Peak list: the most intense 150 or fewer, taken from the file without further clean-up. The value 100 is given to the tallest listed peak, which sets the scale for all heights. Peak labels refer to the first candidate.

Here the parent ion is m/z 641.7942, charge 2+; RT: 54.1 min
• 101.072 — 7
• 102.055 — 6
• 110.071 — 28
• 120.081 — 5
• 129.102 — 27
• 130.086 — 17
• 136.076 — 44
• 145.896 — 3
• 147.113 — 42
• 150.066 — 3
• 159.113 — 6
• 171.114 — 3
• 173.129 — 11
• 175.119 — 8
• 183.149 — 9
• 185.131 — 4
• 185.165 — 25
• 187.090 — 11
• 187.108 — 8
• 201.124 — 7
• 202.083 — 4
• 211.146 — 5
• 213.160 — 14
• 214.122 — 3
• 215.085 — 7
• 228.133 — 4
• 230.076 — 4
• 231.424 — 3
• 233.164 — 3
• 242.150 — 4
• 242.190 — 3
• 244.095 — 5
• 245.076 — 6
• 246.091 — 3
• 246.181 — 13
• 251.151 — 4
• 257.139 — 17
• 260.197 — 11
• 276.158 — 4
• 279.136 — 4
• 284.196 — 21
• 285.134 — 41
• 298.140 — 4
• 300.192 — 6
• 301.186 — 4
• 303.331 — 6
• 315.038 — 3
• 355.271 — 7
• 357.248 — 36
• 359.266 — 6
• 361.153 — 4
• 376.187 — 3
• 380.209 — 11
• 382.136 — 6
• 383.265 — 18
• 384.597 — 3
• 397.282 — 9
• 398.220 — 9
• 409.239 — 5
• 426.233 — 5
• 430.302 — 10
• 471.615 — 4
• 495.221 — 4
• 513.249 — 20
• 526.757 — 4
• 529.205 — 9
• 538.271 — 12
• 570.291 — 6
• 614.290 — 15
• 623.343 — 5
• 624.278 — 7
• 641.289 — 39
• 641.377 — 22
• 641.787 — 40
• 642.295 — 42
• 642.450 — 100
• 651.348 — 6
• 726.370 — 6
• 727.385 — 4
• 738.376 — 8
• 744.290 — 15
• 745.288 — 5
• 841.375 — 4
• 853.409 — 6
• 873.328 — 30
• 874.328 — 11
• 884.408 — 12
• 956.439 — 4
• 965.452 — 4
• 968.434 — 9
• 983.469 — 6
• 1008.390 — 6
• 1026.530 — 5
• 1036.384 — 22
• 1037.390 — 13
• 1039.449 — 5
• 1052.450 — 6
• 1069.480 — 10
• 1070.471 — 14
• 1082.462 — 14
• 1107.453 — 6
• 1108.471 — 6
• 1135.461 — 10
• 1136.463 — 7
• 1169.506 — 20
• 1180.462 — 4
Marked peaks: y1 (175.12), y4 (538.27), y5 (651.35), y6 (738.38), y7 (853.41), y8 (968.43), y9 (1082.46), y10 (1169.51), b2 (201.12), b10 (1108.47), b3-NH3 (298.14), a2 (173.13), imm. E (102.06), imm. Y (136.08)
Peptide call: ISNDDSLYAER [0.90]
Monoisotopic mass: 1281.5837 Da
Error: -7.7 ppm
Matched intensity: 13%
Cleavages seen: 8 of 10
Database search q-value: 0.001
Observed mass: 1281.574 Da
Peptide ends: one end was not made by the enzyme

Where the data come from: Proteins were proteolysed with trypsin. The data were collected using HCD fragmentation.